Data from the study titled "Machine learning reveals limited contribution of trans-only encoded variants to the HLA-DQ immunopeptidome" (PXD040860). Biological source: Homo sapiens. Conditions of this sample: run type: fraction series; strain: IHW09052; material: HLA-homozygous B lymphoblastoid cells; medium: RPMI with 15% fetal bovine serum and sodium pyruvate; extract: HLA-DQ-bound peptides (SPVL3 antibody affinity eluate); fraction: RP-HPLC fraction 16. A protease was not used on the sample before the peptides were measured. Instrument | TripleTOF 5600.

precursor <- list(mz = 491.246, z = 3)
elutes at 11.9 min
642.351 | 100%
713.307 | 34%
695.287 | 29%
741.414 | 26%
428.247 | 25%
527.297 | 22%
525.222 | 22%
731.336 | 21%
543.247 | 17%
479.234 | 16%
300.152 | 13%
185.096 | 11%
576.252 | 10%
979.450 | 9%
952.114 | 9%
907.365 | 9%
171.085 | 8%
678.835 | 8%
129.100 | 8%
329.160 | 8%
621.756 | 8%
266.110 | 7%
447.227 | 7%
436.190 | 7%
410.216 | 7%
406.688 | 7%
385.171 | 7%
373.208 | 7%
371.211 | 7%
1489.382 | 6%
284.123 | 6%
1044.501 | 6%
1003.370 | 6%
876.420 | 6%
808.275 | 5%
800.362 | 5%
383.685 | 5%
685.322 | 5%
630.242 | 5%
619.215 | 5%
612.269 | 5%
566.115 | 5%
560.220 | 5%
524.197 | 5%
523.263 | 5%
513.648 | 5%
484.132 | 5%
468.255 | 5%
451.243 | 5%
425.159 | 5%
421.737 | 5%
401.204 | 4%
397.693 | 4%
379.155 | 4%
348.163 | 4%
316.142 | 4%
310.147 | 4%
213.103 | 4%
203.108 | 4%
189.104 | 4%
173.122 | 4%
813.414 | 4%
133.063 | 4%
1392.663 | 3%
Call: DPATSASTVDVKPSP, probability 99%
Modifications: none; Monoisotopic mass: 1470.7202 Da; Bond coverage: 10 of 14; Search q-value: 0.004; Precursor neutral mass: 1470.716 Da; Order not shown by the fragments: D1-A3, S5-A6, D10-V11
Peaks accounted for:
642.351 | 100% = y6
713.307 | 34% = b8-H2O
695.287 | 29% = ?
741.414 | 26% = y7
428.247 | 25% = y4
527.297 | 22% = ?
525.222 | 22% = b6-H2O
731.336 | 21% = b8
543.247 | 17% = b6
479.234 | 16% = ?
300.152 | 13% = y3
185.096 | 11% = a2
576.252 | 10% = ?
979.450 | 9% = ?
952.114 | 9% = ?
907.365 | 9% = ?
171.085 | 8% = ?
678.835 | 8% = b14++
129.100 | 8% = ?
329.160 | 8% = ?
621.756 | 8% = ?
266.110 | 7% = b3-H2O
447.227 | 7% = ?
436.190 | 7% = ?
410.216 | 7% = ?
406.688 | 7% = ?
385.171 | 7% = b4
373.208 | 7% = ?
371.211 | 7% = y7++
1489.382 | 6% = ?
284.123 | 6% = b3
1044.501 | 6% = b11
1003.370 | 6% = ?
876.420 | 6% = ?
808.275 | 5% = ?
800.362 | 5% = ?
383.685 | 5% = ?
685.322 | 5% = ?
630.242 | 5% = ?
619.215 | 5% = ?
612.269 | 5% = b7-H2O
566.115 | 5% = ?
560.220 | 5% = ?
524.197 | 5% = ?
523.263 | 5% = ?
513.648 | 5% = ?
484.132 | 5% = ?
468.255 | 5% = ?
451.243 | 5% = ?
425.159 | 5% = ?
421.737 | 5% = y8++
401.204 | 4% = ?
397.693 | 4% = ?
379.155 | 4% = ?
348.163 | 4% = ?
316.142 | 4% = ?
310.147 | 4% = ?
213.103 | 4% = ?
203.108 | 4% = y2
189.104 | 4% = ?
173.122 | 4% = ?
813.414 | 4% = ?
133.063 | 4% = ?
1392.663 | 3% = ?